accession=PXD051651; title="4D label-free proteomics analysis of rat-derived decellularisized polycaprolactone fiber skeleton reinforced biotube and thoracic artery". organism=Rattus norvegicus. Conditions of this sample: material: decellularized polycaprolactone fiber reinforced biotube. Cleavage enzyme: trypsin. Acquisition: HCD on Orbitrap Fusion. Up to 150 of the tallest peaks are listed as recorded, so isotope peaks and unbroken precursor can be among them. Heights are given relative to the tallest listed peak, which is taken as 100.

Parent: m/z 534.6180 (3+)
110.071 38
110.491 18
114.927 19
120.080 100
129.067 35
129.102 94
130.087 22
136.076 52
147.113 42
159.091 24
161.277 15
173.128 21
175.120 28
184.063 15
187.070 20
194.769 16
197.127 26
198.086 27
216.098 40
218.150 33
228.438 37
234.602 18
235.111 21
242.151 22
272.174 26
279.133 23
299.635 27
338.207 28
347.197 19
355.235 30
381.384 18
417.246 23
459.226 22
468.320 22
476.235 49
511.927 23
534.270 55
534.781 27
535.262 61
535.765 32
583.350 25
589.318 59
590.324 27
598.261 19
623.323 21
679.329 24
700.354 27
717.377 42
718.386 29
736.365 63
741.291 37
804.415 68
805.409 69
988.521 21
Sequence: QLLLDSQSQLEEAK
Confidence: confident, 99%
Modified residues: none | Theoretical neutral mass: 1600.8308 Da | Precursor error: +0.8 ppm | Bond coverage: 11 of 13 | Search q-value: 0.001 | From protein: Ribosome-binding protein 1 (Rrbp1, F1M853) | Residues: 1275-1288 | Taxon: Rattus norvegicus
Ions assigned: 129.10 [y1-H2O] | 130.09 [y1-NH3] | 147.11 [y1] | 218.15 [y2] | 242.15 [b2] | 338.21 [b3-NH3] | 347.20 [y3] | 355.24 [b3] | 468.32 [b4] | 476.24 [y4] | 583.35 [b5] | 589.32 [y5] | 590.32 [y5 isotope] | 700.35 [y6-NH3] | 717.38 [y6] | 718.39 [y6 isotope] | 804.42 [y7]